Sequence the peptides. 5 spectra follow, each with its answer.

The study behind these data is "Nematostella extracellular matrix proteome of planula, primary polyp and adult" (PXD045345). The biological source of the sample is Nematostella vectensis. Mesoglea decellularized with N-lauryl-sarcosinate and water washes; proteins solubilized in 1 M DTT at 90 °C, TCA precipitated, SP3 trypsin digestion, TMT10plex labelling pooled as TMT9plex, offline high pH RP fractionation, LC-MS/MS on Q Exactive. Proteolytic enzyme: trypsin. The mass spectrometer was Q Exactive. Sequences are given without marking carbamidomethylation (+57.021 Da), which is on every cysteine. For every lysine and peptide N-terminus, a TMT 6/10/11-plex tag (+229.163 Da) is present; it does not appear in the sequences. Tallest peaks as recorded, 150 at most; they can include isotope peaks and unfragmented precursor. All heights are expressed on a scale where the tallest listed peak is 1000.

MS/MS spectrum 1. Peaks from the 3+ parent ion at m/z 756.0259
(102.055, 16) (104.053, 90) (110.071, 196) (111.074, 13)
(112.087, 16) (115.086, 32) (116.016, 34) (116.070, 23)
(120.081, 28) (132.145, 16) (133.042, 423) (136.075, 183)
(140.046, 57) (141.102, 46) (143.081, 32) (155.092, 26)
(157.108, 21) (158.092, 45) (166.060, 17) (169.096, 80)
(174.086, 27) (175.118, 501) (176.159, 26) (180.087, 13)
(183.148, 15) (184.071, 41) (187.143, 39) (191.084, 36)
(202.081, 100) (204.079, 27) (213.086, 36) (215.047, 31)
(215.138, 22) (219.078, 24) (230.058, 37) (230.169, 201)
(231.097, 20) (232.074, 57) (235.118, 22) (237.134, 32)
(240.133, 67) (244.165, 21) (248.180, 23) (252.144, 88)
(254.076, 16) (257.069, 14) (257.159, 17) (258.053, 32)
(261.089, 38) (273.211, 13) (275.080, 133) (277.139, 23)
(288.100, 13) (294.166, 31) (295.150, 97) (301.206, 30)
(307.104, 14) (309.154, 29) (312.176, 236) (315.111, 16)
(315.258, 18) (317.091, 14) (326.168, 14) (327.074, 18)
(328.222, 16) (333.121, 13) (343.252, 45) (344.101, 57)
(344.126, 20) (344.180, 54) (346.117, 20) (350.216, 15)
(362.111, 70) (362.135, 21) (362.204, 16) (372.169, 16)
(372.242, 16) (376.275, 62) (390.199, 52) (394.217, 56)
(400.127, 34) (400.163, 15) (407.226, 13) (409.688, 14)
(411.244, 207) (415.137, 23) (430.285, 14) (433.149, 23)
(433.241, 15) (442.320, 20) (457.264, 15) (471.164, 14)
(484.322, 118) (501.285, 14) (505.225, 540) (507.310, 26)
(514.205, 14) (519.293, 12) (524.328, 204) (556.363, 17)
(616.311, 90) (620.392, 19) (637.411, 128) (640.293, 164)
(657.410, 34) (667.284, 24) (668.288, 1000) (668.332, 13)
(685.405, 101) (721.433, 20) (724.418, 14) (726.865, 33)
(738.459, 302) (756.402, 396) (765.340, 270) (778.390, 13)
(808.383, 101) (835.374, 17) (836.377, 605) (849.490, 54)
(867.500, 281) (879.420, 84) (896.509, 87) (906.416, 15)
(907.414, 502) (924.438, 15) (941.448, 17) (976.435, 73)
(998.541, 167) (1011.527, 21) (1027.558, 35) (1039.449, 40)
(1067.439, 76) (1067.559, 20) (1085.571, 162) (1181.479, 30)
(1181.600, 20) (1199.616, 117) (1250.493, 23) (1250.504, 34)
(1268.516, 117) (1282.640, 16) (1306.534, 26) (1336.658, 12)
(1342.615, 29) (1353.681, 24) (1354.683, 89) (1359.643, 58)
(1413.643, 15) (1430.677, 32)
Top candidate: CDYPAACNSMETLLVHR [near certain, 99%]
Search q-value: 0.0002
Fragment assignments:
immonium E 102.055
immonium M 104.053
immonium H 110.071
immonium H isotope 111.074
immonium R-NH3 112.087
int(AA-CO) 115.086
immonium C(cam) 133.042
immonium Y 136.075
int(PA-CO) 141.102
int(AA) 143.081
y1-H2O+ 157.108
y1-NH3+ 158.092
int(PA) 169.096
int(NS-CO) 174.086
y1+ 175.118
int(NS-H2O) 184.071
int(TL-CO) 187.143
int(SM-CO) 191.084
int(NS) 202.081
int(AC-CO) 204.079
int(ET-H2O) 213.086
int(TL) 215.138
int(SM) 219.078
cleaved tag 230.169
int(ET) 231.097
int(AC) 232.074
int(VH) 237.134
int(PAA) 240.133
int(ME) 261.089
int(CN) 275.080
y2-H2O+ 294.166
y2-NH3+ 295.150
y2+ 312.176
int(NSM-H2O) 315.111
int(ETL-H2O) 326.168
int(TLL) 328.222
int(NSM) 333.121
int(CNS-H2O) 344.101
int(MET-H2O) 344.126
int(ETL) 344.180
int(ACN) 346.117
int(LVH) 350.216
int(CNS) 362.111
int(MET) 362.135
a1+ 362.204
b1+ 390.199
y3-NH3+ 394.217
int(PAAC) 400.163
y3+ 411.244
int(ACNS) 433.149
int(ETLL) 457.264
b2+ 505.225
int(PAACN) 514.205
y4+ 524.328
y5+ 637.411
a3+ 640.293
b3+ 668.288
y6-NH3+ 721.433
y6+ 738.459
b4+ 765.340
a5+ 808.383
b5+ 836.377
y7-H2O+ 849.490
y7+ 867.500
a6+ 879.420
b6+ 907.414
y8+ 998.541
a7+ 1039.449
b7+ 1067.439
y9-H2O+ 1067.559
y9+ 1085.571
b8+ 1181.479
y10-H2O+ 1181.600
y10+ 1199.616
b9-H2O+ 1250.504
b9+ 1268.516
y11-NH3+ 1342.615
y11+ 1359.643
y12-NH3+ 1413.643
y12+ 1430.677

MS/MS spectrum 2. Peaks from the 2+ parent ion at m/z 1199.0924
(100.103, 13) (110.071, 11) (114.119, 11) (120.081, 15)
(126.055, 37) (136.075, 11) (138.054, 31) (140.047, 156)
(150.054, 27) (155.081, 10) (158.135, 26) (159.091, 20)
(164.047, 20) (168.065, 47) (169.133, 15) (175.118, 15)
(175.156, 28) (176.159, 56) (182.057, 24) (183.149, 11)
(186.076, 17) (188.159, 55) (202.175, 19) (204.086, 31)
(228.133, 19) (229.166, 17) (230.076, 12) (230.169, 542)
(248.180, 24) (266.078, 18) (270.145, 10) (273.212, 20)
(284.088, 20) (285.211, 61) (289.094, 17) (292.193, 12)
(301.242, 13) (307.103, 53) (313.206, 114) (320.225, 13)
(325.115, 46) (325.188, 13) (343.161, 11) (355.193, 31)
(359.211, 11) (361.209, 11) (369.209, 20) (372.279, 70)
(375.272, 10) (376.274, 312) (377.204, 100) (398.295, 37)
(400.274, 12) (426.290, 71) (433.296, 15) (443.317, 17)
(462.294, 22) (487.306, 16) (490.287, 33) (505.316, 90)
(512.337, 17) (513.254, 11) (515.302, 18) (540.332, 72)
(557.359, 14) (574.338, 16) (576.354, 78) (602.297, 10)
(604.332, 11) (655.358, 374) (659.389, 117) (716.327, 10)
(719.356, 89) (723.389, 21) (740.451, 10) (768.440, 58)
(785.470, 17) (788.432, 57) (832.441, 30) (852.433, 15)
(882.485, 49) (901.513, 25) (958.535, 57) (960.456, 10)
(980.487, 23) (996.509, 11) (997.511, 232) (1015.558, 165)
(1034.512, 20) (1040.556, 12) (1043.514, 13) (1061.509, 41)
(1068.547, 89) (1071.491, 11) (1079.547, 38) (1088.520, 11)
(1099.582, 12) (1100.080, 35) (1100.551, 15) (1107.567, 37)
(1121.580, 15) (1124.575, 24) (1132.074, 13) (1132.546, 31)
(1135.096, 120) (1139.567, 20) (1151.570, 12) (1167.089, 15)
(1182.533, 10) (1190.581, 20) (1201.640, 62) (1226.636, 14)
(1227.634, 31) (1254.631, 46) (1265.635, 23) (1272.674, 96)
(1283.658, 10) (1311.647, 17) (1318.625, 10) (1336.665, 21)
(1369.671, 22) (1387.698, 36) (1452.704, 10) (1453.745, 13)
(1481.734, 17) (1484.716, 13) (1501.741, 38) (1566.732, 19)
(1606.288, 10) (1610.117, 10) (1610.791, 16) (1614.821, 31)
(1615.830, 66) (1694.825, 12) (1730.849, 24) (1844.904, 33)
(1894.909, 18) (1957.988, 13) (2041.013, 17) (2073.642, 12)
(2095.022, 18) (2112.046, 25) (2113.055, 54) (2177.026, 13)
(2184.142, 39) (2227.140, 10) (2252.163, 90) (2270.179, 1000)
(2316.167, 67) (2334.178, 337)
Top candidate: M(+15.99)INDINDAWGGLEM(+15.99)AEK [near certain, 99%]
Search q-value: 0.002
Fragment assignments:
immonium W 159.091
cleaved tag 230.169
y1+ 376.274
b1+ 377.204
b2-CH4SO+ 426.290
a2+ 462.294
y2-H2O+ 487.306
b2+ 490.287
y2+ 505.316
b3-CH4SO+ 540.332
y3+ 576.354
b3+ 604.332
b4-CH4SO+ 655.358
y4-CH4SO+ 659.389
b4+ 719.356
y4+ 723.389
b5-CH4SO+ 768.440
y5-CH4SO+ 788.432
b5+ 832.441
y5+ 852.433
b6-CH4SO+ 882.485
y6-CH4SO+ 901.513
y7-CH4SO+ 958.535
b7-CH4SO+ 997.511
y8-CH4SO+ 1015.558
b7+ 1061.509
b8-CH4SO+ 1068.547
y8+ 1079.547
b8+ 1132.546
parent-CH4SO++ 1167.089
parent-NH3++ 1190.581
y9-CH4SO+ 1201.640
b9-CH4SO+ 1254.631
y9+ 1265.635
y10-CH4SO+ 1272.674
b10-CH4SO+ 1311.647
b9+ 1318.625
y10+ 1336.665
y11-CH4SO+ 1387.698
y12-CH4SO+ 1501.741
b13-CH4SO+ 1610.791
y13-CH4SO+ 1614.821

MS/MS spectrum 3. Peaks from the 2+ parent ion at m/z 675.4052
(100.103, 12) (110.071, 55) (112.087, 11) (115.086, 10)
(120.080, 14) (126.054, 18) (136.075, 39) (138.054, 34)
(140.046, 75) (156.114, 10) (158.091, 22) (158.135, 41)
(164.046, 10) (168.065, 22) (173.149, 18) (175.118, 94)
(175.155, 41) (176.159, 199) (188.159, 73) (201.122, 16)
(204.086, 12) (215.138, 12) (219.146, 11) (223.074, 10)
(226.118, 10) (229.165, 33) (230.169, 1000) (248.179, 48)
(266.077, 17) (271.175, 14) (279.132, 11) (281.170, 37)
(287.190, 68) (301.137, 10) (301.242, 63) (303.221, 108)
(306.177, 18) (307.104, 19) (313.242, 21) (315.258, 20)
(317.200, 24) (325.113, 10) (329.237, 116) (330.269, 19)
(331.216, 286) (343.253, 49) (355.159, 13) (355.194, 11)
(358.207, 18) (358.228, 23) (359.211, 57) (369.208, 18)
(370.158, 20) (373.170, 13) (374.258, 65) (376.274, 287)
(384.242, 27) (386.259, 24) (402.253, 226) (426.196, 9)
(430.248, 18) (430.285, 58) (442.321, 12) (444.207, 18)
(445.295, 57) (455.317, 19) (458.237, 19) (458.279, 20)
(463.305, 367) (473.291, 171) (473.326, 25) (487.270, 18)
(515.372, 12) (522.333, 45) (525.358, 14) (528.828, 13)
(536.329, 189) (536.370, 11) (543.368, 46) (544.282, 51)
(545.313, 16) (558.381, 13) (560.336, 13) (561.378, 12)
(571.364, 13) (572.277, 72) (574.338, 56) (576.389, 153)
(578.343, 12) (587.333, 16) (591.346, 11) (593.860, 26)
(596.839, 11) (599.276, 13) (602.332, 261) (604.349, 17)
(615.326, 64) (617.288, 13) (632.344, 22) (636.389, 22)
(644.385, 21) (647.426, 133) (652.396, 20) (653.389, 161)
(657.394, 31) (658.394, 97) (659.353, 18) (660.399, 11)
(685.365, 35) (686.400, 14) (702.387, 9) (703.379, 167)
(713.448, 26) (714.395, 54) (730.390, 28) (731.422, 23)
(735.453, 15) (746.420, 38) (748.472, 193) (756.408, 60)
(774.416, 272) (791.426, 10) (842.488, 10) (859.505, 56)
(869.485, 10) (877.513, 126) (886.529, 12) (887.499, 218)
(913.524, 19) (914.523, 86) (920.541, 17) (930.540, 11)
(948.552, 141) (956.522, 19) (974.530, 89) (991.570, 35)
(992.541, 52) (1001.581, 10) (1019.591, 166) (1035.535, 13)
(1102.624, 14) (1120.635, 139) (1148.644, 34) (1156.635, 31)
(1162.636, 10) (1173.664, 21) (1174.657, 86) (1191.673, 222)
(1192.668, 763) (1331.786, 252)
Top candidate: TAAETAISK [near certain, 99%]
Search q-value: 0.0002
Fragment assignments:
int(IS) 201.122
cleaved tag 230.169
a1+ 303.221
b1+ 331.216
int(AAET) 373.170
a2+ 374.258
y1+ 376.274
b2-H2O+ 384.242
b2+ 402.253
a3+ 445.295
y2+ 463.305
b3+ 473.291
y3-H2O+ 558.381
a4+ 574.338
y3+ 576.389
b4+ 602.332
y4+ 647.426
b5-H2O+ 685.365
b5+ 703.379
a6+ 746.420
y5+ 748.472
b6-H2O+ 756.408
b6+ 774.416
y6-H2O+ 859.505
b7-H2O+ 869.485
y6+ 877.513
b7+ 887.499
y7-H2O+ 930.540
y7+ 948.552
b8-H2O+ 956.522
b8+ 974.530
y8-H2O+ 1001.581
y8+ 1019.591

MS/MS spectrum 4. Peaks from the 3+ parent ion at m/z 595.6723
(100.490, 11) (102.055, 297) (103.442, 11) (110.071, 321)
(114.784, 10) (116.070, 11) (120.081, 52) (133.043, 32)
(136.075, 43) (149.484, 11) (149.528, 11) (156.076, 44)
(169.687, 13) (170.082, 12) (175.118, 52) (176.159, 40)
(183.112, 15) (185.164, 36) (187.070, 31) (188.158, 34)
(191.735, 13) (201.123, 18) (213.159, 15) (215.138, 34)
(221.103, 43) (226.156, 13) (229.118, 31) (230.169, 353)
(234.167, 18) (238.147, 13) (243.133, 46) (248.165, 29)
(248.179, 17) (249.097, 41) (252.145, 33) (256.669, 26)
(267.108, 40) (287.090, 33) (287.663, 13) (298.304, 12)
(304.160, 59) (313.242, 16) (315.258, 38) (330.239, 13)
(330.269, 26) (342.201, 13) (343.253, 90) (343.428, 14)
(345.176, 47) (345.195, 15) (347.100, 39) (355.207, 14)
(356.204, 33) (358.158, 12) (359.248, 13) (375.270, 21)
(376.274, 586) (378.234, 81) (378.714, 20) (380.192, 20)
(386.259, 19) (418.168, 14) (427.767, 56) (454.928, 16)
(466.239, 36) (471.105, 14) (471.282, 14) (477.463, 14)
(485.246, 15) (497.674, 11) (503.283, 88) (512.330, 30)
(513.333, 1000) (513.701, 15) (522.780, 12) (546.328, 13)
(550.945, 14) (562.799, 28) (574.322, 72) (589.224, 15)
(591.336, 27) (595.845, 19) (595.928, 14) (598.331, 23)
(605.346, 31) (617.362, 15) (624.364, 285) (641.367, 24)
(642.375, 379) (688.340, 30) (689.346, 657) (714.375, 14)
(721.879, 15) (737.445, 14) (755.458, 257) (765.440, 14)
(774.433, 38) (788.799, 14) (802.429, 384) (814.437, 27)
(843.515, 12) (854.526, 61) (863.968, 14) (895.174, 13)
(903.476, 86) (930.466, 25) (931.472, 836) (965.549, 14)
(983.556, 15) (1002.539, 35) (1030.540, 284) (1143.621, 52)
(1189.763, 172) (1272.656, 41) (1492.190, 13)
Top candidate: ICADLEVLEHK [near certain, 99%]
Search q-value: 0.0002
Fragment assignments:
immonium E 102.055
immonium H 110.071
immonium C(cam) 133.043
int(VL-CO) 185.164
int(AD) 187.070
int(DL-CO) 201.123
int(VL) 213.159
int(LE-CO) 215.138
int(DL) 229.118
cleaved tag 230.169
int(LE) 243.133
int(EH-H2O) 249.097
int(EH) 267.108
a1+ 315.258
int(LEV) 342.201
b1+ 343.253
int(CAD) 347.100
int(DLE) 358.158
y1-NH3+ 359.248
y1+ 376.274
y4++ 378.234
int(LEH) 380.192
y5++ 427.767
b2+ 503.283
y2+ 513.333
a3+ 546.328
b3+ 574.322
y3-H2O+ 624.364
y3+ 642.375
b4+ 689.346
y10++ 721.879
y4-H2O+ 737.445
y4+ 755.458
a5+ 774.433
b5+ 802.429
y5+ 854.526
a6+ 903.476
b6+ 931.472
y6-H2O+ 965.549
a7+ 1002.539
b7+ 1030.540
b8+ 1143.621
b9+ 1272.656

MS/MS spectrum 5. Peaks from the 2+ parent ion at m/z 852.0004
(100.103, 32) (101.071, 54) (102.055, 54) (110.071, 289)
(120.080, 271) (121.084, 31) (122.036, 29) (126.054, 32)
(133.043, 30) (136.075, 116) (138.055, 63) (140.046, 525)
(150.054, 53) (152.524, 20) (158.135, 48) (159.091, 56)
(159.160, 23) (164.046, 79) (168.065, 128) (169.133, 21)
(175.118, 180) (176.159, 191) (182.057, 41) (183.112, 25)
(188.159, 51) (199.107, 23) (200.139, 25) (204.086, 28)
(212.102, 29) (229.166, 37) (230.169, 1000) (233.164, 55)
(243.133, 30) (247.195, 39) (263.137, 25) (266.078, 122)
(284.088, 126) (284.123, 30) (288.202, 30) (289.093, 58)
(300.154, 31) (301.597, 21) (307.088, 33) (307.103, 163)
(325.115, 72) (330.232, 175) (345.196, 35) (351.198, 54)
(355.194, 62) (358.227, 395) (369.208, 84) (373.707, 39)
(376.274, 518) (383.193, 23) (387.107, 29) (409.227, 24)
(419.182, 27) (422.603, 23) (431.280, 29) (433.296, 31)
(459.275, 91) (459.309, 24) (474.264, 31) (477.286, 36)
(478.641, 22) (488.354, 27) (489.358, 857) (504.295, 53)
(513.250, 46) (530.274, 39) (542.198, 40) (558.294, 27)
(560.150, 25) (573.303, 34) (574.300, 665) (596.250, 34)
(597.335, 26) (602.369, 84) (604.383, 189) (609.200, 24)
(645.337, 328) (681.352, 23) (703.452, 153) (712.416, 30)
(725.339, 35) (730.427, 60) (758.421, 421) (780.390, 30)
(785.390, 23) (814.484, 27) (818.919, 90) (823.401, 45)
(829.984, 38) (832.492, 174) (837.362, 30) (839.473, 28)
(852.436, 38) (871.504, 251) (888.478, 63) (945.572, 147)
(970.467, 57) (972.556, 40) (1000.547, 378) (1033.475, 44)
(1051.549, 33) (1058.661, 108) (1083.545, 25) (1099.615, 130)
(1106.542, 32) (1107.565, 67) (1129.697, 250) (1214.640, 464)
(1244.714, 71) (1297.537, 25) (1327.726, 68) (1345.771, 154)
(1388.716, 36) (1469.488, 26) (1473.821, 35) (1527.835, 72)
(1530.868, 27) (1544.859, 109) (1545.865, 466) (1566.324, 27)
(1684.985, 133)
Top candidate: QTDALLEVDIK [near certain, 99%]
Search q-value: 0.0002
Fragment assignments:
immonium Q 101.071
immonium E 102.055
cleaved tag 230.169
int(LE) 243.133
int(DAL) 300.154
a1+ 330.232
b1+ 358.227
y1+ 376.274
a2+ 431.280
b2+ 459.275
y2+ 489.358
b3+ 574.300
y3+ 604.383
b4+ 645.337
y4+ 703.452
a5+ 730.427
b5+ 758.421
y5-H2O+ 814.484
y5+ 832.492
b6+ 871.504
y6+ 945.572
a7+ 972.556
b7+ 1000.547
y7+ 1058.661
b8+ 1099.615
y8+ 1129.697
b9+ 1214.640
y9+ 1244.714
b10+ 1327.726
y10+ 1345.771